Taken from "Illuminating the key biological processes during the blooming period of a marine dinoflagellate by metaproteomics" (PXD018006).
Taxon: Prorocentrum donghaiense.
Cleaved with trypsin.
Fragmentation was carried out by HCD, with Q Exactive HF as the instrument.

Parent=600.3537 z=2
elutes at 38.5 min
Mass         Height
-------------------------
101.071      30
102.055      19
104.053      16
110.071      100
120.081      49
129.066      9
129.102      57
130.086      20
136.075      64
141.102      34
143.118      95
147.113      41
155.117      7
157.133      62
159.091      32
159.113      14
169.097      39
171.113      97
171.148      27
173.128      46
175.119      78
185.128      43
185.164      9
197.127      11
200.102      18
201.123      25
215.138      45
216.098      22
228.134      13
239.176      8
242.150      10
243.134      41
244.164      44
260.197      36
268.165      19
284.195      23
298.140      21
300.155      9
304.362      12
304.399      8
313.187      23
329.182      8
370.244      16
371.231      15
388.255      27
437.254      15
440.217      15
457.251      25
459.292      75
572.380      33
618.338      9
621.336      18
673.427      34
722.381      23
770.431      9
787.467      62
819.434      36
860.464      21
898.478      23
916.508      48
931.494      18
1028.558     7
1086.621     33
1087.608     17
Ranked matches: {"LGLENTIAQLK": "99%"}
Explained intensity: 41% | Bond coverage: 10 of 10 | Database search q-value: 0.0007 | Protein match: Uncharacterized protein (PCOR1329_LOCUS68470, A0ABN9WLF2) | Location: 31-41 | Observed mass: 1198.693 Da | Order not fixed by the main ion series: none
Peak labels:
b2	171.11
a2	143.12
y4	459.29
y7	787.47
y1-H2O	129.10
y8	916.51
y1	147.11
y2	260.20
y6	673.43
y5	572.38
y10	1086.62
immonium Q	101.07
y3	388.26
b3	284.20
int(IAQ)	313.19
y1-NH3	130.09
immonium E	102.06
y3-H2O	370.24
y3-NH3	371.23
int(GLE)	300.16
int(NTI)	329.18